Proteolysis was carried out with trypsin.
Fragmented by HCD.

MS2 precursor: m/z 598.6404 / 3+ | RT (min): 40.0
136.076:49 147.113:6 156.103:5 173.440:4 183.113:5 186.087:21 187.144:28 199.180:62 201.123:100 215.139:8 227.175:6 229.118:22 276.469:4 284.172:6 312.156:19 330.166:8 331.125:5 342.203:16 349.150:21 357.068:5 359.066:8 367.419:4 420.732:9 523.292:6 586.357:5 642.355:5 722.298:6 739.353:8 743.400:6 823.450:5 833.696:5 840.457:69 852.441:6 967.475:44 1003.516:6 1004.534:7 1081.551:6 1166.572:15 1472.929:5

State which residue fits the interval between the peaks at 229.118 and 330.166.
It works out to 101.048, which fits threonine (T) (residue mass 101.048).

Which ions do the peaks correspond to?
y1 +K	147.113
y2 +H	284.172
y6	642.355
y7 +T	743.400
y8 +P	840.457
y8^2	420.732
y9 +Y	1003.516
y10 +Y	1166.572
b2 +DI	229.118
b3 +T	330.166
b3-H2O	312.156
a2	201.123
internal GQ	186.087
internal IT-CO	187.144
internal IT	215.139
internal GQY	349.150
immonium Y	136.076

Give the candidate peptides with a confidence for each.
DITIGQYYPTSSAIHK, probability 0.99

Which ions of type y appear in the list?
y1, y2, y6, y7, y8, y9 and y10.